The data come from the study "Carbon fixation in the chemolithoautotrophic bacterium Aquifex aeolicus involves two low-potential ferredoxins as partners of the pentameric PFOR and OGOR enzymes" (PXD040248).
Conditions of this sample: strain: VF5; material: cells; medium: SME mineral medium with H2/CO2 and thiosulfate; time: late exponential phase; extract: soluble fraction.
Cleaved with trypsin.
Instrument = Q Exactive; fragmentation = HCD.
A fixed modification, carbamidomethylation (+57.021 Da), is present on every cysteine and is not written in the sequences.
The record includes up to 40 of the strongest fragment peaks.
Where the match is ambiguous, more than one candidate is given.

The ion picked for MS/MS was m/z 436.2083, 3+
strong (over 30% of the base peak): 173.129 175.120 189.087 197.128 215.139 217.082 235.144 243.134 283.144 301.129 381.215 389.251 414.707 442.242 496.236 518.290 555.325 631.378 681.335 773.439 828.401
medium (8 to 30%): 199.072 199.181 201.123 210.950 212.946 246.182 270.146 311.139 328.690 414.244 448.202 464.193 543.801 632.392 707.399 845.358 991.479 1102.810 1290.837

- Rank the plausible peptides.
  * DTVYFYHYAK (0.99)

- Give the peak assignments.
  - 189.087: a2
- 199.072: b2-H2O
- 201.123: y2-NH3
- 217.082: b2
- 381.215: y3
- 414.707: y6++
- 448.202: internal-FYH
- 464.193: internal-YHY
- 496.236: y7++
- 681.335: y5
- 828.401: y6
- 991.479: y7

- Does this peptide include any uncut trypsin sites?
  No missed sites.

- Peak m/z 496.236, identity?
  Peak m/z 496.236 -> y7++: the last 7 residues (YFYHYAK), charge 2+.

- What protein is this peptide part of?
  Succinyl-CoA synthetase subunit alpha (ENJ61_09010, A0A7C5L671), residues 115 to 124.

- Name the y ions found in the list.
  y3, y5, y6 and y7.